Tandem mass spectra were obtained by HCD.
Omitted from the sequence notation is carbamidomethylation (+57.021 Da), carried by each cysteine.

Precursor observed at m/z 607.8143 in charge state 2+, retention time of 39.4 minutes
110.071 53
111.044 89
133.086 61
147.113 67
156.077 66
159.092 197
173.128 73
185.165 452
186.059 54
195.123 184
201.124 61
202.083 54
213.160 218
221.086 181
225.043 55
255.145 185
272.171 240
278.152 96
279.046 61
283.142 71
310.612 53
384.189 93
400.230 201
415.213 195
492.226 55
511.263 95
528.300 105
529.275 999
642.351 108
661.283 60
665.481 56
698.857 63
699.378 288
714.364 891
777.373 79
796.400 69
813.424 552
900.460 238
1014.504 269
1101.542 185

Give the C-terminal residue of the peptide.
It is lysine (K).

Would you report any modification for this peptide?
None to report.

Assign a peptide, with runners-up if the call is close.
1) LSNSVGEIHMK | firm

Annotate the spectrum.
714.364 is y6, 813.424 is y7, 1014.504 is y9, 900.460 is y8, 415.213 is y3, 1101.542 is y10, 528.300 is y4, 278.152 is y2, 511.263 is y4-NH3, 384.189 is b4-H2O, 173.128 is a2, 796.400 is y7-NH3, 147.113 is y1, 201.124 is b2, 202.083 is int SN, 110.071 is imm. H

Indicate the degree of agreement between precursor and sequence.
Taking 607.8135 as the calculated m/z, the error equals +1.3 ppm.